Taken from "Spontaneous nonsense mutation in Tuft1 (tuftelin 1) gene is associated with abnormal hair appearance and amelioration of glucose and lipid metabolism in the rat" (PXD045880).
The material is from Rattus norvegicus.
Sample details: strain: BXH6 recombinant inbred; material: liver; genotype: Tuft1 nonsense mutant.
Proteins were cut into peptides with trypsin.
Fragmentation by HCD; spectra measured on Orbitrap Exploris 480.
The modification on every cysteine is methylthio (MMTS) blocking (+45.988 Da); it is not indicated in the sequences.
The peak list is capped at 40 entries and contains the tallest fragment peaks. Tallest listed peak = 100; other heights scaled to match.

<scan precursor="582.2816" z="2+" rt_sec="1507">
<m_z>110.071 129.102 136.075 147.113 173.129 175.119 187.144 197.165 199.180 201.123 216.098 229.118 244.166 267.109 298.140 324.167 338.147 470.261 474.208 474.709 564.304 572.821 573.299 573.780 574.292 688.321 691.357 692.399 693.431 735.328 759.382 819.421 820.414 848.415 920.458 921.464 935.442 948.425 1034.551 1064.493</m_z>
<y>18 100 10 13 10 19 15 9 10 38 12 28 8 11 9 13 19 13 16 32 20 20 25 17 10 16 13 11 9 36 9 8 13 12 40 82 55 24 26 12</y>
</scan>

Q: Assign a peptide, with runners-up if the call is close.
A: VESLSQESER, confident, 99%

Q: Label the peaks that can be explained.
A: 175.119 (y1), 201.123 (a2), 229.118 (b2), 298.140 (b3-H2O), 735.328 (y6), 848.415 (y7), 935.442 (y8), 1064.493 (y9)

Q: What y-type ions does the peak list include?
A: y1, y6, y7, y8 and y9.

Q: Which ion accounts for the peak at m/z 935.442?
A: Peak m/z 935.442 -> y8: the last 8 residues (SLSQESER), charge 1+.

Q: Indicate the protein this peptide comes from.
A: Charged multivesicular body protein 7 (Chmp7, D4A7H9), residues 255 to 264; it is shared, with other genes numbering 1.